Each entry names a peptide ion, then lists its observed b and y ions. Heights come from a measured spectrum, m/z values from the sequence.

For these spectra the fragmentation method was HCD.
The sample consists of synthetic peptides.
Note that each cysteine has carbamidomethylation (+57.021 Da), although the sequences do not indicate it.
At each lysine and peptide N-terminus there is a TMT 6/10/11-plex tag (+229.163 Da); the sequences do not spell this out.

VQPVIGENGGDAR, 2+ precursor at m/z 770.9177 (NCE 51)
175.119 56 [y1]
246.156 100 [y2]
329.239 59 [b1]
361.183 1 [y3]
457.297 54 [b2]
475.226 3 [y5]
554.350 6 [b3]
589.269 5 [y6]
653.418 9 [b4]
775.333 3 [y8]
823.524 1 [b6]
888.417 1 [y9]
1084.538 1 [y11]

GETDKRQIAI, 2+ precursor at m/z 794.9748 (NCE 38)
287.192 9 [b1]
416.234 14 [b2]
479.324 100 [y6(2+)]
495.287 3 [b5(2+)]
517.282 3 [b3]
536.837 2 [y7(2+)]
573.338 26 [b6(2+)]
587.361 14 [y8(2+)]
600.383 5 [y5]
632.309 95 [b4]
637.367 22 [b7(2+)]
693.909 21 [b8(2+)]
729.427 31 [b9(2+)]
957.641 75 [y6]
989.567 2 [b5]
1072.668 3 [y7]
1173.715 6 [y8]
1302.758 5 [y9]

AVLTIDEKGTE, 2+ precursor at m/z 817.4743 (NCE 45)
148.060 1 [y1]
301.207 100 [b1]
400.276 68 [b2]
513.360 30 [b3]
614.407 20 [b4]
663.387 11 [y4]
727.492 3 [b5]
792.430 9 [y5]
842.518 14 [b6]
907.457 4 [y6]
971.561 2 [b7]
1020.541 2 [y7]
1121.589 2 [y8]

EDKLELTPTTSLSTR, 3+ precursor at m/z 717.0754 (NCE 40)
175.119 51 [y1]
276.167 7 [y2]
359.213 18 [b1]
363.199 7 [y3]
416.252 19 [b3(2+)]
431.735 4 [y8(2+)]
472.794 23 [b4(2+)]
474.240 54 [b2]
476.283 6 [y4]
482.259 3 [y9(2+)]
537.316 100 [b5(2+)]
563.315 13 [y5]
593.858 40 [b6(2+)]
644.382 50 [b7(2+)]
664.362 15 [y6]
743.432 10 [b9(2+)]
765.410 21 [y7]
793.956 5 [b10(2+)]
831.498 5 [b3]
837.472 4 [b11(2+)]
838.493 26 [y13(2+)]
862.463 82 [y8]
896.007 4 [y14(2+)]
944.582 4 [b4]
963.511 24 [y9]
988.054 12 [b14(2+)]
1073.624 15 [b5]
1076.595 24 [y10]
1186.708 5 [b6]
1205.637 16 [y11]
1287.756 6 [b7]
1318.721 11 [y12]

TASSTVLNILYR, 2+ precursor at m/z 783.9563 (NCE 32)
175.119 99 [y1]
331.218 85 [b1]
338.182 18 [y2]
402.255 56 [b2]
451.266 18 [y3]
489.287 33 [b3]
564.350 12 [y4]
576.319 23 [b4]
677.367 44 [b5]
678.393 20 [y5]
776.435 93 [b6]
791.477 27 [y6]
889.519 49 [b7]
890.546 32 [y7]
991.594 23 [y8]
1003.562 100 [b8]
1078.625 35 [y9]
1116.646 55 [b9]
1165.658 74 [y10]
1229.730 42 [b10]
1236.695 93 [y11]
1392.794 27 [b11]

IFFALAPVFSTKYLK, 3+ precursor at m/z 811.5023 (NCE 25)
343.254 60 [b1]
376.276 28 [y1]
489.360 13 [y2]
490.323 30 [b2]
505.344 8 [y4(2+)]
555.868 12 [y5(2+)]
599.384 18 [y6(2+)]
637.391 24 [b3]
652.423 18 [y3]
672.918 18 [y7(2+)]
708.428 33 [b4]
722.452 2 [y8(2+)]
770.979 100 [y9(2+)]
806.497 51 [y10(2+)]
821.512 32 [b5]

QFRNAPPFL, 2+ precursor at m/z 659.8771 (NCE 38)
132.102 3 [y1]
279.170 6 [y2]
358.229 18 [b1]
376.223 24 [y3]
388.224 33 [b4(2+)]
423.743 39 [b5(2+)]
472.269 88 [b6(2+)]
473.276 100 [y4]
505.297 6 [b2]
520.796 64 [b7(2+)]
594.330 30 [b8(2+)]
661.398 6 [b3]
775.441 9 [b4]
846.478 21 [b5]
961.525 9 [y8]

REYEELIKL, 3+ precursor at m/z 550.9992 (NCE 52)
132.102 12 [y1]
193.639 33 [b1(2+)]
258.161 32 [b2(2+)]
339.692 13 [b3(2+)]
404.214 69 [b4(2+)]
468.735 65 [b5(2+)]
487.310 7 [y6(2+)]
489.360 100 [y2]
515.314 11 [b2]
602.444 29 [y3]
633.363 29 [y8(2+)]
678.377 11 [b3]
807.420 39 [b4]
936.462 59 [b5]

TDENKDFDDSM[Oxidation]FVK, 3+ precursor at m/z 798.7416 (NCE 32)
331.218 5 [b1]
376.276 39 [y1]
446.245 27 [b2]
475.344 15 [y2]
523.798 7 [b5(2+)]
575.287 7 [b3]
581.311 76 [b6(2+)]
622.413 17 [y3]
654.845 10 [b7(2+)]
689.330 5 [b4]
712.359 78 [b8(2+)]
769.872 100 [b9(2+)]
813.388 17 [b10(2+)]
856.480 12 [y5]
886.906 7 [b11(2+)]
910.469 2 [y11(2+)]
960.440 7 [b12(2+)]
971.507 10 [y6]
974.990 5 [y12(2+)]
1009.974 5 [b13(2+)]
1032.503 2 [y13(2+)]
1086.534 27 [y7]
1161.615 2 [b6]
1233.602 5 [y8]
1423.711 2 [b8]
1538.738 2 [b9]